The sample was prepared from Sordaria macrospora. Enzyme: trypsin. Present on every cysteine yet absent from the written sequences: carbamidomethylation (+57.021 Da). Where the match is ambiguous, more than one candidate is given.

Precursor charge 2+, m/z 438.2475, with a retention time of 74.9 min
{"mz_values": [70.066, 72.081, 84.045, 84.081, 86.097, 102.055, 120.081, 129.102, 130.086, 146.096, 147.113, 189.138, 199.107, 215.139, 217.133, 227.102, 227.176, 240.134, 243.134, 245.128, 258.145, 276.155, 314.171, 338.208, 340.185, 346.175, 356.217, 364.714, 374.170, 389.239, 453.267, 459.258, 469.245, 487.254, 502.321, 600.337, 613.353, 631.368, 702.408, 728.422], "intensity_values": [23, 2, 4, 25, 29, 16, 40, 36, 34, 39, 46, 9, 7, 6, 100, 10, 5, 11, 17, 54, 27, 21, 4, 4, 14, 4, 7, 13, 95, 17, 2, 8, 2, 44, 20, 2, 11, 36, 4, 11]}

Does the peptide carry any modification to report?
Negative.

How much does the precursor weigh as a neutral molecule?
Neutral mass: 874.480 Da; formula: (m/z − 1.00728) × 2.

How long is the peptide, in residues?
The peptide has 7 residues.

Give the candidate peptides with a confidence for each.
FPELIKE
ID confidence: secure, 98%

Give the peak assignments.
70.07,imm(P)
84.05,imm(E-H2O)
84.08,imm(K-NH3)
86.10,imm(L/I)
102.06,imm(E)
120.08,imm(F)
199.11,internal PE-CO
215.14,internal EL-CO
217.13,a2
227.10,internal PE
227.18,internal LI
243.13,internal EL
245.13,b2
258.15,y2-H2O
276.16,y2
338.21,internal ELI-H2O
340.19,internal PEL
346.18,a3
356.22,internal ELI
374.17,b3
389.24,y3
453.27,internal PELI
459.26,a4
469.25,b4-H2O
487.25,b4
502.32,y4
600.34,b5
613.35,y5-H2O
631.37,y5

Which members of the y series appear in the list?
y2, y3, y4 and y5.

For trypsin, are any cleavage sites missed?
1, located after K6.